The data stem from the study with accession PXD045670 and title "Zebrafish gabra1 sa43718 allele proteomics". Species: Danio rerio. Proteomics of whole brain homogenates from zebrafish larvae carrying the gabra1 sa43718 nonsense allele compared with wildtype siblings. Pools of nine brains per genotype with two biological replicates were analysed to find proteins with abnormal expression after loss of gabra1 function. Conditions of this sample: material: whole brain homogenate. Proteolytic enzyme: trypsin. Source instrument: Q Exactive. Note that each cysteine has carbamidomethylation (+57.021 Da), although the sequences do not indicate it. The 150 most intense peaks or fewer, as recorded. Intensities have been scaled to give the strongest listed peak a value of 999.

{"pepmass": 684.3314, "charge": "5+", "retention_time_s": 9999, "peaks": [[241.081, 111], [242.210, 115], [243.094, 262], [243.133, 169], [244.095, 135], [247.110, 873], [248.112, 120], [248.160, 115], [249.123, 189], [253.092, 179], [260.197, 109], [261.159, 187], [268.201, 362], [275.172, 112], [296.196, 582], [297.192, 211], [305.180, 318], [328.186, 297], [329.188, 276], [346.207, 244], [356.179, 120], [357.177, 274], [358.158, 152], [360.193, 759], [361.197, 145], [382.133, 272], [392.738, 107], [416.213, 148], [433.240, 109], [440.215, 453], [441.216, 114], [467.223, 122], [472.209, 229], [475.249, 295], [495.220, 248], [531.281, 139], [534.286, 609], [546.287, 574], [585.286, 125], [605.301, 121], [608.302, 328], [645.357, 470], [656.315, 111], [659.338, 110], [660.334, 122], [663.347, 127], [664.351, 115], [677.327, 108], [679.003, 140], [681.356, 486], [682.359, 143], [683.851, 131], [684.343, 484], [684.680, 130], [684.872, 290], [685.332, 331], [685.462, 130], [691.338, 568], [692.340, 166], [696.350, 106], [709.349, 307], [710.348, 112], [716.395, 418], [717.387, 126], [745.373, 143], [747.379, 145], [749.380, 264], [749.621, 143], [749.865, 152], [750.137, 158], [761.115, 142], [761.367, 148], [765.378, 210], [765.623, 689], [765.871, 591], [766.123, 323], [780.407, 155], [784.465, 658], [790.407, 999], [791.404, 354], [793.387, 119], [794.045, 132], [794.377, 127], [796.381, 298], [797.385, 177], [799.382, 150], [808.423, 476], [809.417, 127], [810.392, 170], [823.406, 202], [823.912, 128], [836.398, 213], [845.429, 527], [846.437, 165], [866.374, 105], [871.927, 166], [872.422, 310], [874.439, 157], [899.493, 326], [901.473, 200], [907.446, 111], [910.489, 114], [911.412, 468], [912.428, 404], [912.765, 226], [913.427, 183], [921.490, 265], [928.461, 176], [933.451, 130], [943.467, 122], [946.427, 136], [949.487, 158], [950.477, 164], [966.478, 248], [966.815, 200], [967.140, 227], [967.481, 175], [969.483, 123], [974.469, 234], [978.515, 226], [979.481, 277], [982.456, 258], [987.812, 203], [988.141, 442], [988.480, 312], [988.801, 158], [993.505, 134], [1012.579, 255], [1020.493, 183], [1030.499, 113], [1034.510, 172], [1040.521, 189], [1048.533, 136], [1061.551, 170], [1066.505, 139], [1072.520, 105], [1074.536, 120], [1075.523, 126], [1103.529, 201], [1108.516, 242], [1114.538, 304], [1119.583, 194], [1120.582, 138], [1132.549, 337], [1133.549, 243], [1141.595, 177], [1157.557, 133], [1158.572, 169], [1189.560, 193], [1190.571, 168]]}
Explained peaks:
248.160,y2 +TK
305.180,y3 +G
433.240,y4 +Q
534.286,y5 +T
681.356,y6 +F
796.381,y7 +D
911.412,y8 +D
982.456,y9 +A
749.865,y14²⁺
823.406,y15²⁺ +F
871.927,y16²⁺ +P
987.812,y27³⁺
247.110,b2 +M[Oxidation]V
360.193,b3 +I
745.373,b20³⁺
416.213,y4-NH3
663.347,y6-H2O
296.196,b3-CH4SO
248.112,b2 13C
361.197,b3 13C
682.359,y6 13C
797.385,y7 13C
823.912,y15²⁺ 13C
872.422,y16²⁺ 13C
988.141,y27³⁺ 13C
988.480,y27³⁺ 13C2
Proposed peptides:
  M[Oxidation]VIPGGIDIHTHLQM[Oxidation]PFRGTTTADDFTQGTK - good
PTMs: oxidation on M1 and oxidation on M15
Theoretical neutral mass: 3416.6493 Da
Error: -8.4 ppm
Share of listed intensity explained: 22%
Bond coverage: 15 of 30
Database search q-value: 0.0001
Order taken from the database: M1-V2, G5-M15, R18-T20, T30-K31
Looks chimeric with: DHELITVIGTEEAVAEAQK, 3+, precursor 685.02. Ions: b2 253.092, y2 275.172, y3 346.207, b3 382.133, y4 475.249, b4 495.220, y5 546.287, b5 608.302, y6 645.357, b6 709.349, y7 716.395, b7 808.423, y10 1075.523, y11 1132.549